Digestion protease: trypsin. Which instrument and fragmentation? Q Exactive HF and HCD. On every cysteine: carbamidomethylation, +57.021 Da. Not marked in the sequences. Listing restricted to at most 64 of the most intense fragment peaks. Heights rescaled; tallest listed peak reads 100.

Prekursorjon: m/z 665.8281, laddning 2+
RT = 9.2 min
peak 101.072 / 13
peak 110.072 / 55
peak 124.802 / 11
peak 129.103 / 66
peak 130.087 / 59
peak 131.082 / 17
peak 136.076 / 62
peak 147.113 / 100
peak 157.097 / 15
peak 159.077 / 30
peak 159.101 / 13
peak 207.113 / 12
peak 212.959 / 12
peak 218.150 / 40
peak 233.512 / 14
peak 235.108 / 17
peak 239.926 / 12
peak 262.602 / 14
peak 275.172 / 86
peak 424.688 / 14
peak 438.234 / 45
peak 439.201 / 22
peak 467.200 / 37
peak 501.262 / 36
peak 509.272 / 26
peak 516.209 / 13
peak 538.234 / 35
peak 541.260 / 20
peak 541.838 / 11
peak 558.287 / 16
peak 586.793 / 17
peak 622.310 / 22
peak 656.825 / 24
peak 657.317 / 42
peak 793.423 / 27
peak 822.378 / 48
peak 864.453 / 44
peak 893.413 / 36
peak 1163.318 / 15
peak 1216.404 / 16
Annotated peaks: 147.113 [y1], 218.150 [y2], 275.172 [y3], 438.234 [y4], 509.272 [y5], 793.423 [y8], 864.453 [y9], 501.262 [y10^2], 558.287 [y11^2], 586.793 [y12^2], 622.310 [y13^2], 159.077 [b2], 467.200 [b5], 538.234 [b6], 822.378 [b9], 893.413 [b10], 129.103 [y1-H2O], 130.087 [y1-NH3], 131.082 [a2], 439.201 [a5], 656.825 [precursor-H2O^2], 657.317 [precursor-NH3^2], 157.097 [int. GV], 207.113 [int. AY-CO], 235.108 [int. AY], 101.072 [Q immonium], 110.072 [H immonium], 136.076 [Y immonium]
Proposed peptide: SAGNHAQGVAYGAK [99%]
Elemental formula: C56H87N19O19 | Matched intensity: 86% | Observed mass: 1329.642 Da | Peptide ends: one end was not made by the enzyme | Order taken from the database: Q7-V9